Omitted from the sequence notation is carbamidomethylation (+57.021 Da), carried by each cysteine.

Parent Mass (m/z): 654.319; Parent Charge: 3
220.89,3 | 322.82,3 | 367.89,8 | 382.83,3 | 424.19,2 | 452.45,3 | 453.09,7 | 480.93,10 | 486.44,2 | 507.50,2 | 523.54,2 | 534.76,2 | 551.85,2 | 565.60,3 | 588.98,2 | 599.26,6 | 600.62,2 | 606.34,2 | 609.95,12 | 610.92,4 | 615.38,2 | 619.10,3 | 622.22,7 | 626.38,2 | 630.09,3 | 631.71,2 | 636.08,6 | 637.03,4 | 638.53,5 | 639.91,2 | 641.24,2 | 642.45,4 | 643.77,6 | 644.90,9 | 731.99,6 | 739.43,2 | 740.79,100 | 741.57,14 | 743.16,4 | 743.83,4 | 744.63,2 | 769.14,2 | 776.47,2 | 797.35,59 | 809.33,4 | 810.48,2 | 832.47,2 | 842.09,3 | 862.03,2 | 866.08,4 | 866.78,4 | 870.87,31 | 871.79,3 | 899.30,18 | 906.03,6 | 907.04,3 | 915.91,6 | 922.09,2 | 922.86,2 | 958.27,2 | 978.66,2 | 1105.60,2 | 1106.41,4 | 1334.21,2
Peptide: YGFIYVDRDNEGNGTLK [confident, 99%]
Modified residues: none | Elemental formula: C87H129N23O29 | Calculated monoisotopic mass: 1959.9327 Da | Explained intensity: 56% | Cleavages seen: 6 of 16 | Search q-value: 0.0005 | Residues the ladder does not order: Y1-G2, Y5-V6, D7-N10, G12-K17
Labelled peaks: 740.79 y13++; 797.35 y14++; 870.87 y15++; 609.95 y11++; 480.93 b4; 367.89 b3; 453.09 a4; 622.22 b10++; 743.16 b6; 220.89 b2; 588.98 y6

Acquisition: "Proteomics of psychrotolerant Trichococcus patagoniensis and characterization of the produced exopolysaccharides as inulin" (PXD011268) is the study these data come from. This one is from Trichococcus patagoniensis. Sample details: strain: DSM 18806T; material: cells; treatment: growth at 30 °C; extract: French press lysate, in-gel tryptic digest; fraction: gel slice b. Proteins were proteolysed with trypsin. Instrument: LTQ Orbitrap; fragmentation: CID. Fragment m/z values are accurate only to about 0.5.